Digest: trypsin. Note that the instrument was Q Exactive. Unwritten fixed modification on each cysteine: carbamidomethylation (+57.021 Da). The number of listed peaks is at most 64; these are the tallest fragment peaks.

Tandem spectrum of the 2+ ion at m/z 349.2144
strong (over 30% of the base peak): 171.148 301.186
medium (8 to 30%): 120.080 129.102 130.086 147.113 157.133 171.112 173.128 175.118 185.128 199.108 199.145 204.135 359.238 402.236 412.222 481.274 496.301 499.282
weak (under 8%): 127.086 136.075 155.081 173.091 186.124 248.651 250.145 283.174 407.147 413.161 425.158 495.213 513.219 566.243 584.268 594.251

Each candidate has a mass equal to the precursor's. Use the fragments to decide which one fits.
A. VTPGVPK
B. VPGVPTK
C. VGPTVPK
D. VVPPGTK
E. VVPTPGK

E fits best. Series b and y, matched ions: 1 for A, 1 for B, 1 for C, 5 for D and 7 for E.

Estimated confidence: 99%
Peaks accounted for: 147.113 [y1 +K], 204.135 [y2 +G], 301.186 [y3 +P], 402.236 [y4 +T], 499.282 [y5 +P], 250.145 [y5^2], 199.145 [b2 +VV], 129.102 [y1-H2O], 130.086 [y1-NH3], 186.124 [y2-H2O], 283.174 [y3-H2O], 481.274 [y5-H2O], 171.148 [a2], 127.086 [int. PG-CO], 155.081 [int. PG], 171.112 [int. PT-CO], 199.108 [int. PT]